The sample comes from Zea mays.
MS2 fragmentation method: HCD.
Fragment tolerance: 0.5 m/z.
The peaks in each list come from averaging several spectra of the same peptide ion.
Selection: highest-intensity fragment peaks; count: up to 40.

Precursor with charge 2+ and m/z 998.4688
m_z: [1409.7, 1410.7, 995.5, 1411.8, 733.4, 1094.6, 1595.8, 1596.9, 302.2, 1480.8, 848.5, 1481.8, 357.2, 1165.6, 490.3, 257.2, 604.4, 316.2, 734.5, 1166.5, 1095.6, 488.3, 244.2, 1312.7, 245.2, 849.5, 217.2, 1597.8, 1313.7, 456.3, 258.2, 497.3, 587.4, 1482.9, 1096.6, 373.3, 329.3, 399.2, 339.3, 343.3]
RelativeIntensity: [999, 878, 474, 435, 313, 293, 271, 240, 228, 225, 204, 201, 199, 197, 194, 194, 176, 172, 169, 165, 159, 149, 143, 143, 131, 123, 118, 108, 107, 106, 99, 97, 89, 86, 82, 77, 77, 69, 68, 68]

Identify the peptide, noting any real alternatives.
1. GIMVDAPFAVFDENPSMR | 0.99

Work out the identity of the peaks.
y12 1409.7 | y12 M+1 1410.7 | y8 995.5 | y6 733.4 | y9 1094.6 | y14 1595.8 | y14 M+1 1596.9 | b3 302.2 | y13 1480.8 | y7 848.5 | y13 M+1 1481.8 | y10 1165.6 | y4 490.3 | y5 604.4 | y6 M+1 734.5 | y10 M+1 1166.5 | y9 M+1 1095.6 | a5 488.3 | y11 1312.7 | y7 M+1 849.5 | y11 M+1 1313.7 | b6 587.4 | a4 373.3

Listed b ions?
b3 and b6.